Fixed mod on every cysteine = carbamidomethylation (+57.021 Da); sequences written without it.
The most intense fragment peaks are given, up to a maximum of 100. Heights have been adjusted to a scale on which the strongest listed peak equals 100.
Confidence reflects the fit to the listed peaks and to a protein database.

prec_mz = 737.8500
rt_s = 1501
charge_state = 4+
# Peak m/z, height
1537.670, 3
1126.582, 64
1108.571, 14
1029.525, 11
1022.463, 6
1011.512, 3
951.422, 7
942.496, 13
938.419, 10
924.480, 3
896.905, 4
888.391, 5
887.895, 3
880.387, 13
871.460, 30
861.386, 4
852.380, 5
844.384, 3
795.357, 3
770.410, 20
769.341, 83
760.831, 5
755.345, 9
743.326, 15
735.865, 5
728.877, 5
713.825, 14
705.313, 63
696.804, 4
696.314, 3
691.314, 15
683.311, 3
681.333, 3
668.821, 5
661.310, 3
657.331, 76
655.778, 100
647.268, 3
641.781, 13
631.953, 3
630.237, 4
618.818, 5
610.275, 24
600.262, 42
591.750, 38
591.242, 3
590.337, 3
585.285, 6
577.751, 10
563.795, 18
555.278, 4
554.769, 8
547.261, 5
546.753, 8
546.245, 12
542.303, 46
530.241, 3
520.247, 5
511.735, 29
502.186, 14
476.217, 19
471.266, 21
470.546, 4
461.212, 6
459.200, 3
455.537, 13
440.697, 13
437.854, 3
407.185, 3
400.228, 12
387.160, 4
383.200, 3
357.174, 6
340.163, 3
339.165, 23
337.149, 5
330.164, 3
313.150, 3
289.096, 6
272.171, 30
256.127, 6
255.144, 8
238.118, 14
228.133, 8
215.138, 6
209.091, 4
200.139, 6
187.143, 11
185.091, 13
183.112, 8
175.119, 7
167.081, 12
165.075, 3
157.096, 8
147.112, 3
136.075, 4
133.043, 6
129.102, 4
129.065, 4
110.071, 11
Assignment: QRRDDDGALHAACQ[+0.9840]VQPSATLDAAQPR
Certainty: 30%
Alternative assignments: QRRDDDGALHAACQVQPSATLDAAQPR with an M+1 precursor - 25%; QRRDDDGALHAACQVQ[+0.9840]PSATLDAAQPR - 20%; Q[+0.9840]RRDDDGALHAACQVQPSATLDAAQPR - 10%
From protein: Extracellular superoxide dismutase [Cu-Zn] (SOD3, P08294) | Protein's organism: Homo sapiens | Neutral mass: 2947.371 Da
Fragment matches (best match): 175.119 is y1, 272.171 is y2, 400.228 is y3, 471.266 is y4, 542.303 is y5, 657.331 is y6, 770.410 is y7, 871.460 is y8, 942.496 is y9, 1029.525 is y10, 1126.582 is y11, 563.795 is y11(2+), 255.144 is y2-17, 383.200 is y3-17, 924.480 is y9-18, 1011.512 is y10-18, 1108.571 is y11-18, 555.278 is y11-17(2+), 618.818 is y12-18(2+), 238.118 is int(PSA-18), 256.127 is int(PSA), 313.150 is int(QPS), 330.164 is int(TLD), 357.174 is int(Q[+0.9840]VQ), 387.160 is int(RDD), 502.186 is int(RDDD), 585.285 is int(PSATLD), 110.071 is immonium H, 133.043 is immonium C(cam)

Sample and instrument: The analysed material came from Homo sapiens. Recorded for this sample: material: urine; clinical group: healthy; extract: protein fraction (ultrafiltration retentate, digested); fraction: fraction 6; method: LC-MS/MS, Q Exactive. Fragment ions were generated by HCD.